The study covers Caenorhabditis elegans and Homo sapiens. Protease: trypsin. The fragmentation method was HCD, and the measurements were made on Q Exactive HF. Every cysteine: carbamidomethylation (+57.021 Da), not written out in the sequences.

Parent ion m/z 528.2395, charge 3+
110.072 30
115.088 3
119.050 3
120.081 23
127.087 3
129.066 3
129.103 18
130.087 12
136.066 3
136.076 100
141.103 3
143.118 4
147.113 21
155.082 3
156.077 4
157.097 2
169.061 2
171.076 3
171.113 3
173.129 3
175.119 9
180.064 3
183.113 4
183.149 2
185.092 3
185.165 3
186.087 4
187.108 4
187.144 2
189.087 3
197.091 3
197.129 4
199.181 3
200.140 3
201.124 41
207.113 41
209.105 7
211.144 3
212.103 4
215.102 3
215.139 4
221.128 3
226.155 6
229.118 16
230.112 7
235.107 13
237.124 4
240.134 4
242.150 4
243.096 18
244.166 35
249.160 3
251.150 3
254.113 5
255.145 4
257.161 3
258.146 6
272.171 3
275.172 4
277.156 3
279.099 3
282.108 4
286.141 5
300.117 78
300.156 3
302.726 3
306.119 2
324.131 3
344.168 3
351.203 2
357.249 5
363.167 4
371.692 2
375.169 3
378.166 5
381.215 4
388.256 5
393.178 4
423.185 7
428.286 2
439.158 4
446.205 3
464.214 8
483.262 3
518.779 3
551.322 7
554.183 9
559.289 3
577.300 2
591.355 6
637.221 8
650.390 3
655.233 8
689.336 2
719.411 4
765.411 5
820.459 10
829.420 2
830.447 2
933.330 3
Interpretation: HADDDTYDVYLQK
Conf.: 0.99
Alternatives: none
Modified residues: none | Chemical formula: C69H99N17O26 | Calculated monoisotopic mass: 1581.6947 Da | Precursor error: +1.2 ppm | Explained intensity: 33% | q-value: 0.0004 | Source protein: PAW domain-containing protein (CELE_Y50D4B.4, A0A0K3ASH9) | Position in protein: 487-499 | Species: Caenorhabditis elegans | Neutral mass: 1581.697 Da | Order taken from the database: H1-A2
Interpreted peaks:
ion	m/z
H immonium	110.072
y1-H2O	129.103
y1-NH3	130.087
Y immonium	136.076
y1	147.113
b2	209.105
y2-H2O	257.161
y2-NH3	258.146
y2	275.172
b3-H2O	306.119
b3	324.131
int YDV	378.166
y3	388.256
b4	439.158
y4	551.322
b5	554.183
b6-H2O	637.221
y5	650.390
b6	655.233
y6	765.411
b8	933.330